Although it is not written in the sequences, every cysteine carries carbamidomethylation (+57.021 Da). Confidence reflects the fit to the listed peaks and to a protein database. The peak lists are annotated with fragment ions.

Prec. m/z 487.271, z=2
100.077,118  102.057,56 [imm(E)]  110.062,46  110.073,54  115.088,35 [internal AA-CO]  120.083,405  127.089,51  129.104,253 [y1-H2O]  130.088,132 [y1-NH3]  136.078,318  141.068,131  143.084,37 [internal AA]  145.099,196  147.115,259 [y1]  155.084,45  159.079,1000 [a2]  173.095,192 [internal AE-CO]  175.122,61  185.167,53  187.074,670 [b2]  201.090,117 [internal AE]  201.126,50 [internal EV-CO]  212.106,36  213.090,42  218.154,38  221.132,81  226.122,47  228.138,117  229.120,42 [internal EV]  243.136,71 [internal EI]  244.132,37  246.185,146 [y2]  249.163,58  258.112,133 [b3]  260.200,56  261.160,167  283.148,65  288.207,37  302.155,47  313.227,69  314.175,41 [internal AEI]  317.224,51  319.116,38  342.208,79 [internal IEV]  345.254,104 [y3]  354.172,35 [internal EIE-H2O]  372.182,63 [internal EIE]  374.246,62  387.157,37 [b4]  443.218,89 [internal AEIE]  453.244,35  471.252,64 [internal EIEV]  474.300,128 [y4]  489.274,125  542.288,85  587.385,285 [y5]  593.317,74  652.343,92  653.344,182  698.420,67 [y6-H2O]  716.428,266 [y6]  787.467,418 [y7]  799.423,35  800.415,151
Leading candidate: DAAEIEVVK
Confidence in the match: secure
Not ruled out: none
Chemical formula: C42H72N10O16; Calculated monoisotopic mass: 972.5128 Da; Bonds covered: 7 of 8; Observed mass: 972.527 Da; Order not fixed by the main ion series: D1-A2

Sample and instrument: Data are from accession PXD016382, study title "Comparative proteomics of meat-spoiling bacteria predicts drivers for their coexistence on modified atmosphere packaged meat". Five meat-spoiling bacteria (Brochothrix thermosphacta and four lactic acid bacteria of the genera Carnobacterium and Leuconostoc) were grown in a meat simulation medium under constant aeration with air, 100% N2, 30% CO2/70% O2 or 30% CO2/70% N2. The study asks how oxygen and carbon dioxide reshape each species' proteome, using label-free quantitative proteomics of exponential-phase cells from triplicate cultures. Peptides were produced with trypsin as the protease. Instrument = Q Exactive HF-X; fragmentation = HCD.